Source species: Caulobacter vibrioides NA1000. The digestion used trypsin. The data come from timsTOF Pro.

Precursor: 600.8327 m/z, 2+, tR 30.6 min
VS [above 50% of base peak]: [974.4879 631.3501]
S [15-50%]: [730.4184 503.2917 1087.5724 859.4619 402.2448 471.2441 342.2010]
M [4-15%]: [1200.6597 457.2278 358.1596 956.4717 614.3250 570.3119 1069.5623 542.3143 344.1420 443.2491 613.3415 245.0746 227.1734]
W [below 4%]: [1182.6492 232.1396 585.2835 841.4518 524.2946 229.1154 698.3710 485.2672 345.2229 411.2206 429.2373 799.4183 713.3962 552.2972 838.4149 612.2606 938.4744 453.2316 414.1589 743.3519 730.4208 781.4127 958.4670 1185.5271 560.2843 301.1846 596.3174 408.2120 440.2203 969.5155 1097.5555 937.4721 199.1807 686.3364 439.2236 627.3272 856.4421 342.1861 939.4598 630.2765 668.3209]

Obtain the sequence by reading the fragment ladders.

The 2+ precursor ion, m/z 600.8327, has neutral mass 1199.651 Da.

y ladder as read from the C-terminus, with water plus a proton (19.018) as the base:
y2 232.1396: +213.1218 = possibly G + R, or N + V (order not shown)
y3 345.2229: +113.0833 = L/I
y4 402.2448: +57.0219 = G
y5 503.2917: +101.0469 = T
y6 631.3501: +128.0584 = Q
y7 730.4208: +99.0707 = V
y8 859.4619: +129.0411 = E
y9 974.4879: +115.0260 = D
y10 1087.5724: +113.0845 = L/I
MH+ exceeds the last y ion by 113.09, corresponding to L/I

b ions in order from the N-terminus, measured from a proton (1.007):
b2 227.1734: +226.1661 = maybe L/I + L/I
b3 342.2010: +115.0276 = D
b4 471.2441: +129.0431 = E
b5 570.3119: +99.0678 = V
b6 698.3710: +128.0591 = Q
b7 799.4183: +101.0473 = T
b8 856.4421: +57.0238 = G
b9 969.5155: +113.0734 = L/I
Delta mass, final b ion to full peptide (MH+ minus water): 213.13 = possibly G + R (order not shown)

The steps fix LLDEVQTGL(213.1218 Da), where a mass stands for residues that they leave open. Mass does not tell L from I, so L stands for either.

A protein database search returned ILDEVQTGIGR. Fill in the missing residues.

213.1218: GR, 213.123 by calculation
The whole peptide comes to 1199.651 Da, against 1199.651 measured.

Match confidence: 99%
Marked peaks: [(974.4879, "y9"), (631.3501, "y6"), (503.2917, "y5"), (1087.5724, "y10"), (859.4619, "y8"), (402.2448, "y4"), (471.2441, "b4"), (342.2010, "b3"), (1200.6597, "prec"), (457.2278, "int LDEV"), (358.1596, "int LDE"), (956.4717, "y9-H2O"), (614.3250, "y6-NH3"), (570.3119, "b5"), (1069.5623, "y10-H2O"), (542.3143, "a5"), (344.1420, "int DEV"), (443.2491, "a4"), (613.3415, "y6-H2O"), (245.0746, "int DE"), (227.1734, "b2"), (232.1396, "y2"), (841.4518, "y8-H2O"), (229.1154, "int LD"), (698.3710, "b6"), (345.2229, "y3"), (799.4183, "b7"), (713.3962, "y7-NH3"), (552.2972, "b5-H2O"), (453.2316, "b4-H2O"), (730.4208, "y7"), (781.4127, "b7-H2O"), (969.5155, "b9"), (199.1807, "a2"), (856.4421, "b8")]